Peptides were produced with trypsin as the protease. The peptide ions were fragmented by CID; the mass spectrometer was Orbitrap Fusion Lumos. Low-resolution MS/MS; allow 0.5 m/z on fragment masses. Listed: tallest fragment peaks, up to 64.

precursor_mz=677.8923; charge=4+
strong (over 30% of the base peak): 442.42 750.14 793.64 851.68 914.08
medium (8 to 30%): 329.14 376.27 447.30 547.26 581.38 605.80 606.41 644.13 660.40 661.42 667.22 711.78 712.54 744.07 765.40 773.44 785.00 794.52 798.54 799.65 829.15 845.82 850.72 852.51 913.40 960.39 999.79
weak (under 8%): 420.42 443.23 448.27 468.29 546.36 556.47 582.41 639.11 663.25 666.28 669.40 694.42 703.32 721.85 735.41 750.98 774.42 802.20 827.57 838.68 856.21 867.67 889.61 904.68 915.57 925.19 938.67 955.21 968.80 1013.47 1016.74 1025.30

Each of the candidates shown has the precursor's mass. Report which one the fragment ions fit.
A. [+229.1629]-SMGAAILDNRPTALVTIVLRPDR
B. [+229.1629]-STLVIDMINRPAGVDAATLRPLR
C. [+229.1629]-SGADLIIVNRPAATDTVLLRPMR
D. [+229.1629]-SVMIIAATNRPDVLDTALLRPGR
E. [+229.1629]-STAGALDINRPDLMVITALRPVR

Answer: D ([+229.1629]-SVMIIAATNRPDVLDTALLRPGR). Matched b and y fragment ions: 7 for A, 5 for B, 9 for C, 24 for D and 9 for E.

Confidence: confident
Ions assigned: 329.14 = y3 | 442.42 = y8++ | 468.29 = y4-NH3 | 547.26 = b3 | 581.38 = y5-NH3 | 582.41 = y5-NH3 13C | 605.80 = y11++ | 644.13 = b10++ | 660.40 = b4 | 661.42 = b4 13C | 694.42 = y6-NH3 | 750.14 = b12++ | 765.40 = y21+++ or y7-NH3 | 773.44 = b5 | 774.42 = b5 13C | 799.65 = b13++ | 856.21 = b14++ | 913.40 = b15++ | 915.57 = b7 | 968.80 = y18++ | 999.79 = b17++ | 1025.30 = y19++